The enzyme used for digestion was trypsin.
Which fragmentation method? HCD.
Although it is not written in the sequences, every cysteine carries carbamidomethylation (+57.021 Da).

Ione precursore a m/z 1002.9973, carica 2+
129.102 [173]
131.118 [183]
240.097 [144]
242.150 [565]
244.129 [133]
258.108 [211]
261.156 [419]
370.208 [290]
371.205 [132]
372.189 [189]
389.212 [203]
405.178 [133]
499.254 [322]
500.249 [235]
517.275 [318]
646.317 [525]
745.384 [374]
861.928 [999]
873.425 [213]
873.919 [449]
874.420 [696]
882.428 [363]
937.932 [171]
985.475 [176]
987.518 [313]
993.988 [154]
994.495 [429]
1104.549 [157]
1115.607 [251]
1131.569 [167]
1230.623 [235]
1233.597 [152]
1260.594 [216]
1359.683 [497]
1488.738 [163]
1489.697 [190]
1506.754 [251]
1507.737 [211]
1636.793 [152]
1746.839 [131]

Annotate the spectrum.
y2	261.156
y3	389.212
y4	517.275
y6	745.384
y7	874.420
y8	987.518
y9	1115.607
y10	1230.623
y12	1506.754
y14^2	882.428
b2	242.150
b3	370.208
b4	499.254
b5	646.317
b9	1131.569
b10	1260.594
b11	1359.683
b12	1488.738
y1-H2O	129.102
y2-NH3	244.129
y3-H2O	371.205
y3-NH3	372.189
y4-NH3	500.249
y12-NH3	1489.697
y14-NH3	1746.839
y14-H2O^2	873.425
y14-NH3^2	873.919
y15-NH3^2	937.932
p-H2O^2	993.988
p-NH3^2	994.495
int QE-H2O	240.097
int QE	258.108
int QEF	405.178

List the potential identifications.
LQQEFEDKLEVEQQNK [99%]

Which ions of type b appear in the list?
b2, b3, b4, b5, b9, b10, b11 and b12.

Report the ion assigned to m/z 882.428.
mz=882.428; ion=y14^2; description=the last 14 residues (QEFEDKLEVEQQNK), charge 2+

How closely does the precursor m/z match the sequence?
The calculated m/z equals 1002.9973; accordingly, the error equals 0.0 ppm.